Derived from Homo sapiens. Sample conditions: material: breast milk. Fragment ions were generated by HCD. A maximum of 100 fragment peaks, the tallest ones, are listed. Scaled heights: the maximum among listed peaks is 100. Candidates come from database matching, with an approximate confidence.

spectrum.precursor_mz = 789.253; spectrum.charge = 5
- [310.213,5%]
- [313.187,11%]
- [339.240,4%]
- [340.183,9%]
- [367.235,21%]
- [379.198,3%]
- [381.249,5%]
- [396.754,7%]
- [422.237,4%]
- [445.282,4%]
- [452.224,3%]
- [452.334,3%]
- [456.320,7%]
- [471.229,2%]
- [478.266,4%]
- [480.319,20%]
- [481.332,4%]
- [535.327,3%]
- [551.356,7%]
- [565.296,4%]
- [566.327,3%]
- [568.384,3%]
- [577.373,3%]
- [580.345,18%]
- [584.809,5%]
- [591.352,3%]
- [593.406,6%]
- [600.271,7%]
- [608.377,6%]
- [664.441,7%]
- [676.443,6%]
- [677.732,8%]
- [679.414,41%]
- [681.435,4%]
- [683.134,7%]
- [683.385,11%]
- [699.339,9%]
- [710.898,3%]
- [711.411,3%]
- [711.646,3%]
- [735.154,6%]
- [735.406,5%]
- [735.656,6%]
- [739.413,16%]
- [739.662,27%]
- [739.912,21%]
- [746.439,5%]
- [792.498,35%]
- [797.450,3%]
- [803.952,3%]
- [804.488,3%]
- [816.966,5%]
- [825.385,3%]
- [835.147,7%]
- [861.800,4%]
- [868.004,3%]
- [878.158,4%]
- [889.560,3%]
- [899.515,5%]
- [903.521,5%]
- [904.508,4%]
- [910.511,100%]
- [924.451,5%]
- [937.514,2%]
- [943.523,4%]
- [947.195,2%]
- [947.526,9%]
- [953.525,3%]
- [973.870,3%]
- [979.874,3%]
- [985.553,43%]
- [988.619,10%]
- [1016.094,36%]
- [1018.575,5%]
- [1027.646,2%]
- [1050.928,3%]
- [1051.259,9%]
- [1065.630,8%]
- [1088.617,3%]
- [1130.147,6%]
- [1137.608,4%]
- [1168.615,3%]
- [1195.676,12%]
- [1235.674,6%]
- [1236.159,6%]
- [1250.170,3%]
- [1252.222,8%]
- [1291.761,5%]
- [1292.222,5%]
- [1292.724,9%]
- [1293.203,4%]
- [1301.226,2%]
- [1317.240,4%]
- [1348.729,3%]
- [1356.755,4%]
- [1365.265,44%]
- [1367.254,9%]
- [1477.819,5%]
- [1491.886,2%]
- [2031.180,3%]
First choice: LAQPAVVLPVPQPEIMEVPKAKDTVYTKGRVMPVLK
Assignment confidence: high, 99%
Competing matches: nothing close
PTMs: none; Formula: C181H305N45O48S2; Theoretical neutral mass: 3941.2250 Da; Cleavages seen: 20 of 35; Protein match: Beta-casein (CSN2, P05814); Species: Homo sapiens; Observed mass: 3941.229 Da
Assigned peaks:
m/z 310.213: internal VLP
m/z 313.187: b3
m/z 367.235: internal PAVV
m/z 456.320: y4
m/z 471.229: internal PEIM
m/z 480.319: internal PAVVL
m/z 565.296: internal PQPEI
m/z 577.373: internal PAVVLP
m/z 580.345: b6
m/z 600.271: internal PEIME
m/z 677.732: y18 3+
m/z 679.414: b7
m/z 699.339: internal PEIMEV
m/z 746.439: y13 2+
m/z 792.498: b8
m/z 797.450: y21 3+
m/z 803.952: y14 2+
m/z 835.147: y22 3+
m/z 868.004: y15 2+
m/z 878.158: y23 3+
m/z 889.560: b9
m/z 903.521: y16 2+
m/z 910.511: y24 3+
m/z 985.553: y26 3+
m/z 988.619: b10
m/z 1016.094: y18 2+
m/z 1018.575: y27 3+
m/z 1027.646: y9
m/z 1050.928: y28 3+
m/z 1051.259: y28 3+ 13C
m/z 1065.630: y19 2+
m/z 1088.617: y29 3+
m/z 1130.147: y20 2+
m/z 1195.676: y21 2+
m/z 1252.222: y22 2+
m/z 1291.761: y11
m/z 1317.240: b25-H2O 2+
m/z 1356.755: y24-NH3 2+
m/z 1365.265: y24 2+
m/z 1477.819: y26 2+
m/z 1491.886: y13
m/z 2031.180: y18